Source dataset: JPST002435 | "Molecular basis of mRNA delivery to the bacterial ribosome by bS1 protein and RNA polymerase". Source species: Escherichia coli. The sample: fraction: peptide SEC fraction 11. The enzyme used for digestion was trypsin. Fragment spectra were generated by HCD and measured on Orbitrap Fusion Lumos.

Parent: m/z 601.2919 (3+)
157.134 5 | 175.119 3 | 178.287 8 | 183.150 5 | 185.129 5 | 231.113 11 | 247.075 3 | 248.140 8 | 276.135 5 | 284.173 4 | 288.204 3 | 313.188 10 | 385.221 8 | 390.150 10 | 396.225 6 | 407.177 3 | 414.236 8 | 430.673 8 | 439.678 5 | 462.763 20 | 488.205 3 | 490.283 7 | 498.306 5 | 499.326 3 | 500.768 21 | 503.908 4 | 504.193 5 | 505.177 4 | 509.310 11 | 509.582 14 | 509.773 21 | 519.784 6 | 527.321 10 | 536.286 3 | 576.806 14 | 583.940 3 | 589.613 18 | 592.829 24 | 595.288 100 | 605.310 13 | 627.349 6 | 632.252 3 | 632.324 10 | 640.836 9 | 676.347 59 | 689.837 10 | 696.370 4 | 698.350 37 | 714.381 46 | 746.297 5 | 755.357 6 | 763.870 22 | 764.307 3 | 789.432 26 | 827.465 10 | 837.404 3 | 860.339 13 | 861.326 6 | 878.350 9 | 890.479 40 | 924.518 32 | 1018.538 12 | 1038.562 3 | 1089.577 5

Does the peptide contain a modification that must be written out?
The answer is no.

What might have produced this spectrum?
1. QFMDQNNPLSEITHK, probability 0.99

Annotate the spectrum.
595.288 (p-H2O^3), 714.381 (y6), 698.350 (y12^2), 924.518 (y8), 763.870 (y13^2), 462.763 (y8^2), 509.582 (y13^3), 576.806 (y10^2), 860.339 (b7-H2O), 632.324 (y11-NH3^2), 390.150 (b3-NH3), 689.837 (y12-NH3^2), 827.465 (y7), 640.836 (y11^2), 878.350 (b7), 414.236 (y7^2), 385.221 (y3), 248.140 (a2), 861.326 (b7-NH3), 627.349 (y5), 755.357 (y13-NH3^2), 519.784 (y9^2), 276.135 (b2), 504.193 (b4-H2O), 746.297 (b6-H2O), 498.306 (y4), 505.177 (b4-NH3), 284.173 (y2), 696.370 (y6-H2O), 764.307 (b6), 407.177 (b3), 837.404 (y14^2), 247.075 (int MD), 1038.562 (y9), 632.252 (b5-H2O)